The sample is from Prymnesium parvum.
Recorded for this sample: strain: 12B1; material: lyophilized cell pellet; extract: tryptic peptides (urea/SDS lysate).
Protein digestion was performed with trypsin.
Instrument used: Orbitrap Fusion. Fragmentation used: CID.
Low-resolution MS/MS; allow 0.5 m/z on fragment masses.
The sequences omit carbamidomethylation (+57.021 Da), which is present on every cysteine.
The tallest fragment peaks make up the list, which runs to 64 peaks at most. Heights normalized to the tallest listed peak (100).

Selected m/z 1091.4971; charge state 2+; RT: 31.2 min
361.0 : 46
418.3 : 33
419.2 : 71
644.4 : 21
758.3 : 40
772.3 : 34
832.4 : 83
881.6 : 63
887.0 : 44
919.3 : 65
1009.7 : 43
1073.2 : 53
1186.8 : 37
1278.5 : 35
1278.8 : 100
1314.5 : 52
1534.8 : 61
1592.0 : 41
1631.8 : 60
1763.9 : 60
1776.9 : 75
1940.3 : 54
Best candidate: NQYGQGQQSANSSSTPKPTTT
Probability: 90%
Formula: C88H140N28O37
Intensity explained: 53%
From protein: non-specific serine/threonine protein kinase (AB1Y20_011094, A0AB34ILM8)
Peaks accounted for: 419.2 = y4 | 644.4 = y6 | 758.3 = b7-H2O | 832.4 = y8 | 919.3 = y9 | 1278.8 = y13 | 1534.8 = y15 | 1592.0 = y16 | 1763.9 = b17 | 1776.9 = y18